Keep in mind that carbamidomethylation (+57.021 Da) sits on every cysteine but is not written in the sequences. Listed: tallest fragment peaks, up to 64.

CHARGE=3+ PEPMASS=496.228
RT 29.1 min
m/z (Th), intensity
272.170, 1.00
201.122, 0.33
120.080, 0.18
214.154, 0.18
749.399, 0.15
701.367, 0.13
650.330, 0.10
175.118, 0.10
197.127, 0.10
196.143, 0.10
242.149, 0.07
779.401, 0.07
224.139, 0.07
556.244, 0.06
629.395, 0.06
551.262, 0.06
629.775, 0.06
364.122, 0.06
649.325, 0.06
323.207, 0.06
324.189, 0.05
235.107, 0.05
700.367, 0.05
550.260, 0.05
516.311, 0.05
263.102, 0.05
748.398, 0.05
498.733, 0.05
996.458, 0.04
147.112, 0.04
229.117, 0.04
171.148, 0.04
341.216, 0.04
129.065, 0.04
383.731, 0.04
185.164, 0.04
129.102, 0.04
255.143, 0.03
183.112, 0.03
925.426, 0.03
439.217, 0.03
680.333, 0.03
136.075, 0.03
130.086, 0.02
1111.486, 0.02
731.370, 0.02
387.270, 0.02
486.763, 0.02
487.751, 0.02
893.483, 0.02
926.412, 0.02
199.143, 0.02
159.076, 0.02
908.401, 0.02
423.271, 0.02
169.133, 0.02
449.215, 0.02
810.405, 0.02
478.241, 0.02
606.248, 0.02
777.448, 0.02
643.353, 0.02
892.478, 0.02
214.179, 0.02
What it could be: {"DLFDADNEKYEK": "99%"}
Modified residues: none | Formula: C65H95N15O25 | Calculated monoisotopic mass: 1485.6624 Da | Share of listed intensity explained: 24% | Bond coverage: 7 of 11 | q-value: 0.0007 | Measured neutral mass: 1485.662 Da | Residues whose order the peaks leave open: D1-L2, N7-K9, Y10-E11
Annotated peaks: {"immonium F": 120.080, "y1-H2O": 129.102, "y1-NH3": 130.086, "immonium Y": 136.075, "y1": 147.112, "a2": 201.122, "b2": 229.117, "y3": 439.217, "y8^2": 498.733, "y9^2": 556.244, "y10^2": 629.775, "y6": 810.405, "y7-NH3": 908.401, "y7": 925.426, "y8": 996.458, "y9": 1111.486}

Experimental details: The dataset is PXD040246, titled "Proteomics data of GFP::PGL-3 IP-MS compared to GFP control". The sample was obtained from Caenorhabditis elegans. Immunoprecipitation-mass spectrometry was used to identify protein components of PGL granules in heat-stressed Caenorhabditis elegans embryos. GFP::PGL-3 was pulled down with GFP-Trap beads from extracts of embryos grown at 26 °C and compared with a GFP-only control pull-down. Experimental condition: material: embryos; treatment: heat stress (26 °C); extract: GFP-Trap immunoprecipitation. Protease used: trypsin. Spectra were recorded on Orbitrap Exploris 480 using HCD fragmentation.